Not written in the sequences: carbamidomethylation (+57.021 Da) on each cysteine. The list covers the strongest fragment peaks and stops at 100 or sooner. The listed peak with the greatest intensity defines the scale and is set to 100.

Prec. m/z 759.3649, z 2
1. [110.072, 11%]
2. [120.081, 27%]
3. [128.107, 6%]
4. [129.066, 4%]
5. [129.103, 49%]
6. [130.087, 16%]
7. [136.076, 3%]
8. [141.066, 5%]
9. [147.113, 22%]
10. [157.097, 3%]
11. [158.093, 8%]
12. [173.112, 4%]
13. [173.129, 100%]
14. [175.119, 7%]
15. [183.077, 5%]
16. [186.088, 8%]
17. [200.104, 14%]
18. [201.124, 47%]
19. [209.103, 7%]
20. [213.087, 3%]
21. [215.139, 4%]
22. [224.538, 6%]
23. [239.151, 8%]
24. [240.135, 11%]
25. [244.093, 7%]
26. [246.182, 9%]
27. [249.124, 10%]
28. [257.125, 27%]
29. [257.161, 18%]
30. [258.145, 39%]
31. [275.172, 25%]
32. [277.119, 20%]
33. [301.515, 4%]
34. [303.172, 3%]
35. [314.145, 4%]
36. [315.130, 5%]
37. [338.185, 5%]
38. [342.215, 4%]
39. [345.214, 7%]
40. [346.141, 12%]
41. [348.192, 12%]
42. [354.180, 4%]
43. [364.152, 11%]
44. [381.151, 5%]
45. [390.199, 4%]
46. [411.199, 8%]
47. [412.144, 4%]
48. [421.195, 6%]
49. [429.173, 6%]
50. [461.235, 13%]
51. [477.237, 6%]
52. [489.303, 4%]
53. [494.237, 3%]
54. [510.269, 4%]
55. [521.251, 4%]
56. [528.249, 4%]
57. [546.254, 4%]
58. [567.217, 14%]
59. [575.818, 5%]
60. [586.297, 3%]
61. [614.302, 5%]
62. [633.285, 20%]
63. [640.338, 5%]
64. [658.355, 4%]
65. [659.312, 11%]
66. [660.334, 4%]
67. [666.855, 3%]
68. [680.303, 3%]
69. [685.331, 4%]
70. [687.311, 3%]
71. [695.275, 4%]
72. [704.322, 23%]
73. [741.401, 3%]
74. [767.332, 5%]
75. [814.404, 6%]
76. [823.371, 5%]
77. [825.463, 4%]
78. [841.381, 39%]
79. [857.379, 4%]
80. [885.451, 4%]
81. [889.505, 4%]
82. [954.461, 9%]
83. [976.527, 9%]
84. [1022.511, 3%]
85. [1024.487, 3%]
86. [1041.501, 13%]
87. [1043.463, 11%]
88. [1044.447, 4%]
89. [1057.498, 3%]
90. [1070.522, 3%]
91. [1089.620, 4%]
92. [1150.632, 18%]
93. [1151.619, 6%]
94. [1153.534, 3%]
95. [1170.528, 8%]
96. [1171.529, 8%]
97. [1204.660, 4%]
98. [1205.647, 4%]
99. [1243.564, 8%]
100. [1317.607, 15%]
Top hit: TVFESIHAGDADQK (prob. 99%)
Molecular formula: C65H100N18O24
Precursor mass error: -0.4 ppm
Cleavages seen: 11 of 13
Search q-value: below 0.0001
Protein's organism: Streptomyces peucetius
Observed mass: 1516.715 Da
Order taken from the database: T1-V2, G9-D10
Matched peaks: 110.072 Imm-H, 120.081 Imm-F, 129.066 internal AG, 129.103 y1-H2O, 130.087 y1-NH3, 147.113 y1, 173.129 a2, 201.124 b2, 209.103 internal HA, 244.093 internal DQ, 249.124 internal FE-CO, 257.161 y2-H2O, 258.145 y2-NH3, 275.172 y2, 277.119 internal FE, 315.130 internal ADQ, 338.185 internal SIH, 346.141 internal FES-H2O, 348.192 b3, 364.152 internal FES, 381.151 internal HAGD, 390.199 y3, 421.195 y8 2+, 461.235 y4, 477.237 b4, 521.251 y10 2+, 546.254 b5-H2O, 633.285 y6, 659.312 y12 2+, 704.322 y7, 814.404 b7, 823.371 y8-H2O, 841.381 y8, 885.451 b8, 954.461 y9, 1041.501 y10, 1057.498 b10, 1170.528 y11, 1171.529 y11 13C, 1243.564 b12, 1317.607 y12

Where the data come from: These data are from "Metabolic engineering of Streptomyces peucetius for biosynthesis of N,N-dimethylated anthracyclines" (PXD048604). The sample is from Streptomyces peucetius subsp. caesius. Digestion protease: trypsin. Tandem mass spectra were obtained on Q Exactive HF by means of HCD fragmentation.